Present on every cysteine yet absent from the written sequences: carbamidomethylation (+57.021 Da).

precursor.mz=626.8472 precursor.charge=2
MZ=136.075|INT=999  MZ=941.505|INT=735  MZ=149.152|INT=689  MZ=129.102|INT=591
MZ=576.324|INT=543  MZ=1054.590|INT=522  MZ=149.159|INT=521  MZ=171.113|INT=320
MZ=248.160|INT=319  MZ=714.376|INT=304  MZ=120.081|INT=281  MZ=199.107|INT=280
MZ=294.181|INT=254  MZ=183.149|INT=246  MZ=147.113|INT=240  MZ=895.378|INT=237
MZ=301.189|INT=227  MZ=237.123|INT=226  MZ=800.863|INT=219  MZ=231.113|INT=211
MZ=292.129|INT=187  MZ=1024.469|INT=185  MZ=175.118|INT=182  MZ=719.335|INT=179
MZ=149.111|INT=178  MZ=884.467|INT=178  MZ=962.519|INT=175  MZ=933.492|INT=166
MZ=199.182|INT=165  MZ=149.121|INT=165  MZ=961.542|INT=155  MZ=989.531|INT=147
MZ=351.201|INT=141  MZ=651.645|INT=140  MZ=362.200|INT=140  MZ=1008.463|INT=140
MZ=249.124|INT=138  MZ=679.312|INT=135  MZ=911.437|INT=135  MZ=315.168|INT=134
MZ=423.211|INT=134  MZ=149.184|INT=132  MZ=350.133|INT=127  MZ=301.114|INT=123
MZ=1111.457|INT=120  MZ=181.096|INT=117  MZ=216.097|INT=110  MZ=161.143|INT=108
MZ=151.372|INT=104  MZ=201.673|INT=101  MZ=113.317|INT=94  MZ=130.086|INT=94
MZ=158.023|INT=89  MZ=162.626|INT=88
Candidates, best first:
  TPLGGIHLSETK - secure, 99%
PTMs: none | Precursor mass error: -2.0 ppm | Share of listed intensity explained: 35% | Bonds covered: 6 of 11 | Protein: Disco-interacting protein 2 homolog C (DIP2C, Q9Y2E4) | Protein's organism: Homo sapiens | Observed mass: 1251.680 Da
Ions assigned:
y1 +K: 147.11
y2 +T: 248.16
y6: 714.38
y9 +GGI: 941.51
y10 +L: 1054.59
y11^2+ +P: 576.32
b2 +TP: 199.11
y1-H2O: 129.10
y1-NH3: 130.09
b2-H2O: 181.10
b3-H2O: 294.18
b4-H2O: 351.20
a2: 171.11

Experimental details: Species: Homo sapiens. The sample: material: retinal pigment epithelium, organelle-enriched fraction; clinical group: no AMD (Minnesota Grading System stage 1). The peptides result from digestion with trypsin. Data acquired on Orbitrap Fusion Lumos.